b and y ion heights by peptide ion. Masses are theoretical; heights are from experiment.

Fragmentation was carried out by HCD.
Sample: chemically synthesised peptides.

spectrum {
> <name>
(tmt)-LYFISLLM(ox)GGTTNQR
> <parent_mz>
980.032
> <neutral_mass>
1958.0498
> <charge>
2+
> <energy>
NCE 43
175.119   31 <y1>
303.178   8 <y2>
343.254   100 <b1>
417.220   17 <y3>
506.318   76 <b2>
518.268   14 <y4>
653.386   56 <b3>
676.337   6 <y6>
733.359   17 <y7>
766.470   24 <b4>
853.502   26 <b5>
966.586   10 <b6>
1079.670   5 <b7>
}

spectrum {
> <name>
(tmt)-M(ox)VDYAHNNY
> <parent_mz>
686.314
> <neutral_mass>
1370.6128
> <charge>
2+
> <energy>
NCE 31
182.081   2 <y1>
296.124   4 <y2>
377.206   6 <b1>
410.167   9 <y3>
476.274   3 <b2>
481.734   53 <b6++>
538.755   63 <b7++>
547.226   25 <y4>
591.301   37 <b3>
595.777   29 <b8++>
618.263   4 <y5>
754.364   32 <b4>
781.326   5 <y6>
825.401   100 <b5>
962.460   12 <b6>
995.422   1 <y8>
}

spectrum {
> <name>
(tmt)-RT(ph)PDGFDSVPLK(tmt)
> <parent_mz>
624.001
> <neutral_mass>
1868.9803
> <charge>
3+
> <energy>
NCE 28
284.146   8 <b2++>
293.710   28 <y3++>
376.276   17 <y1>
390.186   22 <b4++>
418.697   3 <b5++>
489.360   7 <y2>
492.231   5 <b6++>
549.745   24 <b7++>
586.413   100 <y3>
593.261   11 <b8++>
642.795   18 <b9++>
652.358   10 <y10++>
685.481   4 <y4>
691.321   2 <b10++>
772.513   9 <y5>
779.365   1 <b4>
887.540   2 <y6>
1091.630   6 <y8>
1284.582   1 <b9>
}

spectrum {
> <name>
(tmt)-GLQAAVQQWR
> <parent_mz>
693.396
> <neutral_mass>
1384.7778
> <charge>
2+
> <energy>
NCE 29
175.119   89 <y1>
400.276   31 <b2>
528.334   28 <b3>
599.371   22 <b4>
670.409   35 <b5>
769.477   100 <b6>
787.421   22 <y6>
858.458   37 <y7>
897.536   35 <b7>
986.517   36 <y8>
1025.594   74 <b8>
1099.601   22 <y9>
1211.673   56 <b9>
}

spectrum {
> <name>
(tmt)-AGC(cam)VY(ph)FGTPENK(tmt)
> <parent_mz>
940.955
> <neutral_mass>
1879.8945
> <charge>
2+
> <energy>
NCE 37
301.207   42 <b1>
358.229   26 <b2>
376.276   41 <y1>
490.319   37 <y2>
518.259   53 <b3>
617.328   41 <b4>
619.361   6 <y3>
716.414   100 <y4>
817.462   10 <y5>
860.357   24 <b5>
874.483   25 <y6>
1007.426   13 <b6>
1021.552   16 <y7>
1064.447   10 <b7>
1165.495   7 <b8>
1264.581   4 <y8>
1363.650   3 <y9>
1391.590   3 <b10>
1505.633   4 <b11>
1580.702   4 <y11>
}

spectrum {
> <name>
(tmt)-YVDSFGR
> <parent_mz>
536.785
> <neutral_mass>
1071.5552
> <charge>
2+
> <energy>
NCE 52
175.119   74 <y1>
232.140   18 <y2>
379.209   12 <y3>
393.234   71 <b1>
466.241   82 <y4>
492.302   26 <b2>
581.268   7 <y5>
607.329   100 <b3>
680.336   3 <y6>
694.361   14 <b4>
}

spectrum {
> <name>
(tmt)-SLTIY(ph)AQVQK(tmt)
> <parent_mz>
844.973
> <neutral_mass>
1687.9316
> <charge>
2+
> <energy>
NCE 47
317.202   95 <b1>
376.276   100 <y1>
430.286   56 <b2>
504.334   40 <y2>
531.334   78 <b3>
603.403   15 <y3>
644.418   38 <b4>
731.461   5 <y4>
802.498   7 <y5>
887.448   10 <b5>
958.485   6 <b6>
}

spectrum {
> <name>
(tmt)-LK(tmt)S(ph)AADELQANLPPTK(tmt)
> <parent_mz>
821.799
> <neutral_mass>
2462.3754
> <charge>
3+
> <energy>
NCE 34
287.692   7 <y3++>
336.218   35 <y4++>
343.254   11 <b1>
376.276   20 <y1>
477.323   7 <y2>
562.810   13 <b6++>
574.376   32 <y3>
627.331   11 <b7++>
671.429   100 <y4>
683.873   9 <b8++>
747.902   14 <b9++>
783.421   14 <b10++>
784.513   5 <y5>
840.442   19 <b11++>
896.984   3 <b12++>
898.556   3 <y6>
969.593   3 <y7>
}

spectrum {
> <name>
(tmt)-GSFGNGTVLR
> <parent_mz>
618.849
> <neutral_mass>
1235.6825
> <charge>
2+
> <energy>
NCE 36
175.119   100 <y1>
287.192   6 <b1>
288.203   6 <y2>
374.224   11 <b2>
521.292   13 <b3>
545.341   6 <y5>
578.314   14 <b4>
692.357   14 <b5>
716.405   13 <y7>
749.378   21 <b6>
850.426   57 <b7>
863.473   11 <y8>
949.494   30 <b8>
950.505   20 <y9>
1062.578   31 <b9>
}

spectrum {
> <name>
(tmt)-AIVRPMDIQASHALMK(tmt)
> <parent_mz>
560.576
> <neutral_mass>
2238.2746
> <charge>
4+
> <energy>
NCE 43
301.207   10 <b1>
335.234   6 <b4++>
376.276   54 <y1>
414.291   15 <b2>
414.752   4 <y5++>
449.281   4 <b6++>
506.794   98 <b7++>
507.316   100 <y2>
513.360   7 <b3>
516.955   2 <b12+++>
540.634   2 <b13+++>
563.336   28 <b8++>
614.358   6 <y9++>
620.400   57 <y3>
627.366   81 <b9++>
662.884   47 <b10++>
669.461   2 <b4>
691.437   45 <y4>
706.400   73 <b11++>
737.391   2 <y11++>
774.930   3 <b12++>
828.496   2 <y5>
915.528   2 <y6>
1012.581   5 <b7>
1125.665   3 <b8>
}

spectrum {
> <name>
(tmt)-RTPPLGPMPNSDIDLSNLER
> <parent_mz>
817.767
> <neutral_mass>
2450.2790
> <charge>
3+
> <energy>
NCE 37
175.119   58 <y1>
304.162   6 <y2>
341.216   21 <b4++>
386.271   17 <b1>
397.758   16 <b5++>
417.246   8 <y3>
426.269   62 <b6++>
474.795   99 <b7++>
487.319   13 <b2>
531.289   10 <y4>
540.315   70 <b8++>
588.842   5 <b9++>
618.321   31 <y5>
645.863   21 <b10++>
686.839   20 <y12++>
689.379   6 <b11++>
731.405   100 <y6>
746.893   70 <b12++>
794.509   15 <b5>
803.435   17 <b13++>
829.396   5 <y15++>
846.432   56 <y7>
851.530   51 <b6>
860.948   46 <b14++>
959.516   50 <y8>
961.006   5 <b16++>
982.991   13 <y18++>
1018.028   9 <b17++>
1074.543   18 <y9>
1079.623   25 <b8>
1139.091   6 <b19++>
1161.575   25 <y10>
1275.618   20 <y11>
1372.670   52 <y12>
1492.778   4 <b12>
}

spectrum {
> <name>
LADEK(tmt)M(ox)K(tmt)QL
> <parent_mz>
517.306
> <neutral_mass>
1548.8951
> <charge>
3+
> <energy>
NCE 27
185.128   38 <b2>
260.160   21 <y2>
300.155   9 <b3>
393.732   14 <b5++>
467.249   20 <b6++>
561.359   27 <y5++>
617.418   32 <y3>
625.881   30 <y6++>
645.878   73 <b7++>
683.394   100 <y7++>
718.913   41 <y8++>
764.454   20 <y4>
}